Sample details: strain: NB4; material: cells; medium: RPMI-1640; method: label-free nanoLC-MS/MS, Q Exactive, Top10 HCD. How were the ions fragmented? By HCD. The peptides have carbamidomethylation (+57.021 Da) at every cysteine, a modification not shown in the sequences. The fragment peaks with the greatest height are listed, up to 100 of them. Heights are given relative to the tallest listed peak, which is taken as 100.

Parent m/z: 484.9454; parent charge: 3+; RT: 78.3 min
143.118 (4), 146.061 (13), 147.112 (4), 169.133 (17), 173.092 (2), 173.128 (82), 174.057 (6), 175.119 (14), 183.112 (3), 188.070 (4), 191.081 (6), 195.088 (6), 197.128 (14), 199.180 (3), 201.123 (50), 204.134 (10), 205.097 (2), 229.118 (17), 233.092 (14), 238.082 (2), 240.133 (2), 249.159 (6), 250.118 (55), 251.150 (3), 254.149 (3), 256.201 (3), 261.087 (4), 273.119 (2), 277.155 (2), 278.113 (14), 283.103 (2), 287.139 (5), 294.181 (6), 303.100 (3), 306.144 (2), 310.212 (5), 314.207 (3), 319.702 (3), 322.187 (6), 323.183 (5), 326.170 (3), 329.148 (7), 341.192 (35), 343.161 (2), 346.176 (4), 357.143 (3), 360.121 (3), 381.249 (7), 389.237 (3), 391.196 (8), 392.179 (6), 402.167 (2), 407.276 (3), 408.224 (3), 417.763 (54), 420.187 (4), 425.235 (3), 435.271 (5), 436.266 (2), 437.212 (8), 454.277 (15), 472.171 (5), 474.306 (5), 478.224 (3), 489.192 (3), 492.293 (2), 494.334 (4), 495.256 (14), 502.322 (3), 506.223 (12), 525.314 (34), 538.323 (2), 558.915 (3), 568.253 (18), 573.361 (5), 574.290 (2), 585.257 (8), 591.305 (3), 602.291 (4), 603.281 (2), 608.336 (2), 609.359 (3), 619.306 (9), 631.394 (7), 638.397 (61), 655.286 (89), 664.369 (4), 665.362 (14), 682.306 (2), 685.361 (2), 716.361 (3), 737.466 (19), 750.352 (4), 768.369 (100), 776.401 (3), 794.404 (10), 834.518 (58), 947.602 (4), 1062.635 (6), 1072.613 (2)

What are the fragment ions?
638.397 y6, 834.518 y8, 250.118 a2, 417.763 y8^2+, 341.192 y3, 525.314 y5, 737.466 y7, 454.277 y4, 278.113 b2, 506.223 b4, 204.134 y2, 619.306 b5, 391.196 b3, 381.249 internal-PVLA, 631.394 internal-PVLAIH, 1062.635 y10, 322.187 internal-AIH, 392.179 internal-YID, 435.271 internal-LAIH, 310.212 internal-LPV, 323.183 y3-18, 474.306 y9^2+, 261.087 b2-17, 947.602 y9, 494.334 internal-PVLAI, 147.112 y1, 319.702 y6^2+, 326.170 internal-DLP, 716.361 b6, 489.192 b4-17, 436.266 y4-18

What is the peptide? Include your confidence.
NYIDLPVLAIHGK (confidence 99%)

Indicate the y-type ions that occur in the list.
y1, y2, y3, y4, y5, y6, y7, y8, y9 and y10.

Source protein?
ATP-dependent RNA helicase DDX18 (DDX18, Q9NVP1), residues 446 to 458.

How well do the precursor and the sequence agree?
Calculated m/z: 484.9452; error: +0.5 ppm.

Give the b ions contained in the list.
b2, b3, b4, b5 and b6.